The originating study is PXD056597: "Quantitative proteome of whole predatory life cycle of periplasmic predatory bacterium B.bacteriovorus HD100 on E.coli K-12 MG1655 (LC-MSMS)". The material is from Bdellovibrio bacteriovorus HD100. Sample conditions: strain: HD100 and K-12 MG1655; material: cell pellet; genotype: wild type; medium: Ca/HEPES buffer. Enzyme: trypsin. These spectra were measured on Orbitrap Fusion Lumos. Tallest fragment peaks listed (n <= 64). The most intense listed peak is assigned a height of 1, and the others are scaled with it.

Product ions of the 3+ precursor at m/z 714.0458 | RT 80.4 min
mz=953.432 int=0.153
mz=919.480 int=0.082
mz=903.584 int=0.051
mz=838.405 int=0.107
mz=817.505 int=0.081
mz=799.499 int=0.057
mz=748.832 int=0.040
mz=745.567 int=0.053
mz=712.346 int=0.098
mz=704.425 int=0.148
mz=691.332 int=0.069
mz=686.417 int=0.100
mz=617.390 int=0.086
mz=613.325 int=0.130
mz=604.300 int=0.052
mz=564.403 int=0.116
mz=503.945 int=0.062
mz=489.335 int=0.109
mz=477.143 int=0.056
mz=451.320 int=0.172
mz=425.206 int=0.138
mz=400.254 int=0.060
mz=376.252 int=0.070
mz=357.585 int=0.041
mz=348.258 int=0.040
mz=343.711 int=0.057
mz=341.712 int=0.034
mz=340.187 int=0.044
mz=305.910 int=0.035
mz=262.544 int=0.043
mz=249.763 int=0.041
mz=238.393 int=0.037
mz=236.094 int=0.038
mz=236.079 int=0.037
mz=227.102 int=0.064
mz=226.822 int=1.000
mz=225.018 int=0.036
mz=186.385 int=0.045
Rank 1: [TMTpro]-ALQSLQELDFSSDQVR, firm
Mods: a TMTpro tag on the N-terminus
Elemental formula: C86[13C]7H151N23[15N]2O32
Theoretical neutral mass: 2139.1133 Da
Bond coverage: 9 of 15
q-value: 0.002
Taxon: Bdellovibrio bacteriovorus
Measured neutral mass: 2139.116 Da
Order not shown by the fragments: Q6-L8, S12-R16
Interpreted peaks: a1 = 348.26 | b1 = 376.25 | b2 = 489.34 | y5 = 604.30 | b3 = 617.39 | b4-H2O = 686.42 | y6 = 691.33 | b4 = 704.43 | b5-H2O = 799.50 | b5 = 817.51 | y7 = 838.41 | y8 = 953.43